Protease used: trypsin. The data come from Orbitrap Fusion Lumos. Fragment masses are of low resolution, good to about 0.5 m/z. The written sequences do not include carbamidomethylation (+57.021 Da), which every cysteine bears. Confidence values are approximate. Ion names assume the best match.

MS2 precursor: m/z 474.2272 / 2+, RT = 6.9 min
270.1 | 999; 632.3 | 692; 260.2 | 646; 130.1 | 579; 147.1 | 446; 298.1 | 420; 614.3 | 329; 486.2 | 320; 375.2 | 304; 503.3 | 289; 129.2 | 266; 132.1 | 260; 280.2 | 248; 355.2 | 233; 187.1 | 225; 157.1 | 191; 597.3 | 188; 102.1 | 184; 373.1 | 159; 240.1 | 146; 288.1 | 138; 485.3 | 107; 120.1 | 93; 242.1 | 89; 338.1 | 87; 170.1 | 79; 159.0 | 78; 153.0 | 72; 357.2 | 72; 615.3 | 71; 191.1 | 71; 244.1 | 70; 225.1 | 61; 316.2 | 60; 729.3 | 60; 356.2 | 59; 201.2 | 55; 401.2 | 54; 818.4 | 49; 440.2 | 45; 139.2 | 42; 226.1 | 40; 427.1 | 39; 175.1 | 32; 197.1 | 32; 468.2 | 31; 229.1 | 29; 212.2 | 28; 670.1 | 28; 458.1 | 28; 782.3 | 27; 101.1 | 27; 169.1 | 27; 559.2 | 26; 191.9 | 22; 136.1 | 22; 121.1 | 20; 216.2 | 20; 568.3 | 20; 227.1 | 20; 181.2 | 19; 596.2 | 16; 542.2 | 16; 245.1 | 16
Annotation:
y5: 632.3
y2: 260.2
y1-17: 130.1
y1: 147.1
b2-18: 298.1
y4-17: 486.2
y3: 375.2
y4: 503.3
y1-18: 129.2
a1: 102.1
a2: 288.1
y4-18: 485.3
y2-18: 242.1
immonium W: 159.0
y3-18: 357.2
b2: 316.2
y6: 818.4
Rank 1: EWEQDLK
How sure: confident
Modified residues: none | Formula: C42H62N10O15 | Calculated mass: 946.4396 Da | Intensity explained: 51% | Cleavages seen: 6 of 6 | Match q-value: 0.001 | Precursor neutral mass: 946.440 Da